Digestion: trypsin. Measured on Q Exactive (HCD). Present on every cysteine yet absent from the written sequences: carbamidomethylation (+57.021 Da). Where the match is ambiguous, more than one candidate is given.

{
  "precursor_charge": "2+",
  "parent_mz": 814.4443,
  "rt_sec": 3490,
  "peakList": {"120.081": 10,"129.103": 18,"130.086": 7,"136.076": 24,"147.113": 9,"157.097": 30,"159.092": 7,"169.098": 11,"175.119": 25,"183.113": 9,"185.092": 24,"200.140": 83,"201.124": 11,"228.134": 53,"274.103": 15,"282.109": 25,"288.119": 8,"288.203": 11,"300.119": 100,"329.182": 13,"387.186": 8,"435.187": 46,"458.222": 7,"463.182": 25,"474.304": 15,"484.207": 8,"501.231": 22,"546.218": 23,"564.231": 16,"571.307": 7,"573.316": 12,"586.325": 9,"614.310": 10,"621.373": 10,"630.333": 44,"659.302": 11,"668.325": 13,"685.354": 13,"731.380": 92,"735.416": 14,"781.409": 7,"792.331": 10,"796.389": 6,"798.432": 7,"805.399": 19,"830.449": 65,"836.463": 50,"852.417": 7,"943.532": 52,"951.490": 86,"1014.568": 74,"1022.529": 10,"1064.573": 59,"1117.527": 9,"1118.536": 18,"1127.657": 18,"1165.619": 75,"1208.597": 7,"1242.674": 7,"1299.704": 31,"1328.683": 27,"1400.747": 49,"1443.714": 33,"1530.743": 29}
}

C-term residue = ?
R (arginine).

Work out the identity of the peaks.
m/z 175.119: y1 +R
m/z 573.316: y7
m/z 630.333: y8 +G
m/z 731.380: y9 +T
m/z 830.449: y10 +V
m/z 943.532: y11 +L
m/z 1014.568: y12 +A
m/z 1127.657: y13 +I
m/z 1242.674: y14 +D
m/z 1299.704: y15 +G
m/z 1400.747: y16 +T
m/z 228.134: b2 +NI
m/z 329.182: b3 +T
m/z 501.231: b5 +GD
m/z 614.310: b6 +I
m/z 685.354: b7 +A
m/z 798.432: b8 +L
m/z 484.207: b5-NH3
m/z 668.325: b7-NH3
m/z 781.409: b8-NH3
m/z 200.140: a2
m/z 183.113: int. VT-H2O
m/z 201.124: int. VT
m/z 274.103: int. TGD
m/z 387.186: int. ITGD

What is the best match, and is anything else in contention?
NITGDIALVTGGGGGLGR
Conf.: near certain, 99%

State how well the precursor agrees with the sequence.
Calc. m/z 814.4417, error +3.1 ppm.